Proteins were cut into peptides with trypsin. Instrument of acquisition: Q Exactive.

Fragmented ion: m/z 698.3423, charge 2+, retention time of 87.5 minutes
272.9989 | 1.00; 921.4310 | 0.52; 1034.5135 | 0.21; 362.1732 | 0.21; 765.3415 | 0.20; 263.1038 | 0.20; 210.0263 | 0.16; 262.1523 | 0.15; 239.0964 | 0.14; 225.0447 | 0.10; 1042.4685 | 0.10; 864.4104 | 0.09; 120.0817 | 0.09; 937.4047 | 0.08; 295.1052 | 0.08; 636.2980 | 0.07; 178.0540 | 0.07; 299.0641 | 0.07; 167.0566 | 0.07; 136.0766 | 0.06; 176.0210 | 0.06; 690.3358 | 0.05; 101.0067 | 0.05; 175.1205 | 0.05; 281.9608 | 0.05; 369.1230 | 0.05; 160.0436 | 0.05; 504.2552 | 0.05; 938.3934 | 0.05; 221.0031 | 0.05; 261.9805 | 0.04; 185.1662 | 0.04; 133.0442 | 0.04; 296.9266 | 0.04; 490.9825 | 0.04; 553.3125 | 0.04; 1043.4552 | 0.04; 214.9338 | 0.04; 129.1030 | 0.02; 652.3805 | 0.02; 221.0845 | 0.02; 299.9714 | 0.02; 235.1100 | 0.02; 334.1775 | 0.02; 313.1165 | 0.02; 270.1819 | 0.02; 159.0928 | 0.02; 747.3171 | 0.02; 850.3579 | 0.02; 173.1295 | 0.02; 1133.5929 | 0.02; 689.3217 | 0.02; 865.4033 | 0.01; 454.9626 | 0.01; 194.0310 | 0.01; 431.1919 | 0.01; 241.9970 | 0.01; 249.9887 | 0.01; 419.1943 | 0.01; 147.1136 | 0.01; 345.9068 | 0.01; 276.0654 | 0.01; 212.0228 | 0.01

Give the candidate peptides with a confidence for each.
FDVIGVESTADSR (secure, 99%)

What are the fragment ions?
ion	m/z
y9	921.4310
y10	1034.5135
b3	362.1732
y7	765.3415
b2	263.1038
y2	262.1523
y8	864.4104
Imm-F	120.0817
y6	636.2980
y1	175.1205
a2	235.1100
a3	334.1775
VIG internal	270.1819
y11	1133.5929
y4-NH3	431.1919
Likely interfering peptide: ERPVAVC(cam)DDISC(cam)WSQNR, 3+, precursor 697.98. Ions: y4 504.2552, b5 553.3125, b6 652.3805, y5 690.3358, y7 937.4047, b9 1042.4685